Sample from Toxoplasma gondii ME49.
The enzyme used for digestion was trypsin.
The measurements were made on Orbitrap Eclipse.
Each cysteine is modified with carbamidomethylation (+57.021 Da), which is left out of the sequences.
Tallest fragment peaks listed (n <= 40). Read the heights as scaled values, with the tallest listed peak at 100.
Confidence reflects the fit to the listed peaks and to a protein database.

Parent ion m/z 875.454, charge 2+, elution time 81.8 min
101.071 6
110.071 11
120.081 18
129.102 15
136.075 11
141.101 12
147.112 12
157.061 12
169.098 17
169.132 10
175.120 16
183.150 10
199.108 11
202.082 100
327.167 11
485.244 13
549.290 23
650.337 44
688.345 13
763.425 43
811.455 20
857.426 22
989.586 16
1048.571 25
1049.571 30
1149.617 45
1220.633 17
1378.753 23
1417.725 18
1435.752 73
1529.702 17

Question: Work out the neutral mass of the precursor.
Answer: First m/z − 1.00728, then × 2: 1748.893 Da.

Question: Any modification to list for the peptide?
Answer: No, none to report.

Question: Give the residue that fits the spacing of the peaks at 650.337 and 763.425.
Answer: The spacing comes out at 113.088. That corresponds to leucine or isoleucine (L/I), residue mass 113.084.

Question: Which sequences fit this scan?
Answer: SNIGGTACLLLTSTVDK (prob. 0.99)

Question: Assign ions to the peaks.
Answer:
ion	m/z
y1-H2O	129.102
y1	147.112
b2	202.082
y5	549.290
y6	650.337
y7	763.425
y9	989.586
y10	1149.617
y11	1220.633
y14-H2O	1417.725
y14	1435.752

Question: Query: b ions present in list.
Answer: b2.

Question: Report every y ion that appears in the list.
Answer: y1, y5, y6, y7, y9, y10, y11 and y14.

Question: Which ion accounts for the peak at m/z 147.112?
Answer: The ion y1 gives the peak at m/z 147.112; it corresponds to the last residue (K), charge 1+.

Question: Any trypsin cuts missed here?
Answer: Zero missed sites.